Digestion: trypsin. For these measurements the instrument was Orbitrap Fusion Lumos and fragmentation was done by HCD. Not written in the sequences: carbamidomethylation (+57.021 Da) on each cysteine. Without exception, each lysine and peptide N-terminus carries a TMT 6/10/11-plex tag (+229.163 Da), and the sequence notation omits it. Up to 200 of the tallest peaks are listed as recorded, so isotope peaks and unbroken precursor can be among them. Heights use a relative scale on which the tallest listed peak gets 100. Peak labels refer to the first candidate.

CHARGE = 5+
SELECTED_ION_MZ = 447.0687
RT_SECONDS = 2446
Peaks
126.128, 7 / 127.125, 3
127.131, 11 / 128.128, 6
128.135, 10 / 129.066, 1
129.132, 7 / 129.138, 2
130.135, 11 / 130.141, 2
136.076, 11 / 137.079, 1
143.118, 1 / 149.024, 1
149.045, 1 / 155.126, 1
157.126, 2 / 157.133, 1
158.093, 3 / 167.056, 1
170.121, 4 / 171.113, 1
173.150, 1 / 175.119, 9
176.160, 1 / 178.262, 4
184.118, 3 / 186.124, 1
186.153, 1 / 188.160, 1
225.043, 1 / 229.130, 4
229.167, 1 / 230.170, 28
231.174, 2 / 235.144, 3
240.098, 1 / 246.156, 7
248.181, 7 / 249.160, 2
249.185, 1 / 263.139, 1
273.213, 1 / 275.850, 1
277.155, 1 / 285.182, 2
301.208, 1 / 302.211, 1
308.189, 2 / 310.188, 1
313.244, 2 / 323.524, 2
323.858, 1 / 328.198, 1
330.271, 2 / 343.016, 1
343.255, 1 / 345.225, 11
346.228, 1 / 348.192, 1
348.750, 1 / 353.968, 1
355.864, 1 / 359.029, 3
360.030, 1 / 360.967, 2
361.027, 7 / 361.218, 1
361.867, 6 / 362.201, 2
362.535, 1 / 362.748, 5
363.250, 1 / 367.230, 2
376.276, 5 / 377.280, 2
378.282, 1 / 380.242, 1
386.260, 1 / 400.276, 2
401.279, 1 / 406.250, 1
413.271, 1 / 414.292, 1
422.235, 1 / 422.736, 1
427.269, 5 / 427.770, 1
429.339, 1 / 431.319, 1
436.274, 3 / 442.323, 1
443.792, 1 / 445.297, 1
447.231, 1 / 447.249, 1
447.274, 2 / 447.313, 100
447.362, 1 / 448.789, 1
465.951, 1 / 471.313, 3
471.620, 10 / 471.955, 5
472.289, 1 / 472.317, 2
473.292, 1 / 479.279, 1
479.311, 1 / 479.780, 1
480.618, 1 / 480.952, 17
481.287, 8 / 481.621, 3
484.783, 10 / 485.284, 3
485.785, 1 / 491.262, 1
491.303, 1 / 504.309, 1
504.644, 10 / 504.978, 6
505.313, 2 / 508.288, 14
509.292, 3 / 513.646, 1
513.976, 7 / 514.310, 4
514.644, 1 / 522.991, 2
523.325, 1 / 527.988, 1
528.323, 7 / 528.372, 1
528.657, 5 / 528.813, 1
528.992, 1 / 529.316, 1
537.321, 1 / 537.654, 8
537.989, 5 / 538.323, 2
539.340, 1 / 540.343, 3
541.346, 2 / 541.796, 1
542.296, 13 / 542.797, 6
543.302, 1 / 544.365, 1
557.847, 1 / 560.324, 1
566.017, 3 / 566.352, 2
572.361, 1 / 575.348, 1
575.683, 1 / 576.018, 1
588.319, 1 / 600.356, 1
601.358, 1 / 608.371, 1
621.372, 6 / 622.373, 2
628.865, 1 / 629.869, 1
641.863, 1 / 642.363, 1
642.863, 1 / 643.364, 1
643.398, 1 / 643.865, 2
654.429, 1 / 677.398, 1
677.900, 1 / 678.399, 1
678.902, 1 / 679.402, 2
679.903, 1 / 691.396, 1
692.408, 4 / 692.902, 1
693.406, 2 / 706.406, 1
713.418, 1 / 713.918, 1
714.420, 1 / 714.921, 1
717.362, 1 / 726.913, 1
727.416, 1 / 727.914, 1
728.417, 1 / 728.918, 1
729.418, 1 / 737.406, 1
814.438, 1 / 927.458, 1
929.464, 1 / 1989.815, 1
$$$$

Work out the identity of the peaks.
230.170 is tag ion | 480.952 is b6^3 | 508.288 is y4 | 542.296 is b5^2 | 136.076 is imm. Y | 127.131 is reporter | 130.135 is reporter | 345.225 is y3 | 128.135 is reporter | 484.783 is b4^2 | 175.119 is y1 | 537.654 is b8^3 | 481.287 is b6^3+i | 129.132 is reporter | 246.156 is y2 | 513.976 is b7^3 | 126.128 is reporter | 361.867 is b5^3 | 128.128 is reporter | 621.372 is y5 | 542.797 is b5^2+i | 362.748 is b2^2 | 427.269 is b3^2 | 537.989 is b8^3+i | 229.130 is y2-17 | 692.408 is y6 | 514.310 is b7^3+i | 235.144 is internal YV-28 | 485.284 is b4^2+i | 184.118 is b1^2 | 509.292 is y4+i | 158.093 is y1-17 | 127.125 is reporter | 481.621 is b6^3+2i | 129.138 is reporter | 323.524 is b4^3 | 285.182 is b3^3 | 622.373 is y5+i | 538.323 is b8^3+2i | 130.141 is reporter | 362.201 is b5^3+i | 367.230 is b1 | 693.406 is y6+i | 231.174 is tag ion+i | 249.160 is internal LY-28 | 473.292 is internal DK | 328.198 is y3-17 | 263.139 is internal YV | 346.228 is y3+i | 363.250 is b2^2+i | 543.302 is b5^2+2i | 572.361 is internal DKV | 277.155 is internal LY | 427.770 is b3^2+i | 514.644 is b7^3+2i | 491.262 is y4-17 | 323.858 is b4^3+i | 485.785 is b4^2+2i | 137.079 is imm. Y+i | 643.398 is internal DKVA | 575.683 is b9^3+i | 171.113 is internal VA | 575.348 is b9^3 | 576.018 is b9^3+2i | 528.372 is internal KVA | 362.535 is b5^3+2i | 717.362 is internal KEN(deam)D | 445.297 is internal DK-28 | 348.192 is internal ALY | 588.319 is internal N(deam)DK | 143.118 is internal VA-28

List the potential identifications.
{"HKEN(deam)DKVALYVAR": "confident"}

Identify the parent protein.
Acetoacetyl-CoA synthetase (Aacs, A0A8C2MQ59), residues 108 to 120 (not unique: other genes encoding it, 1).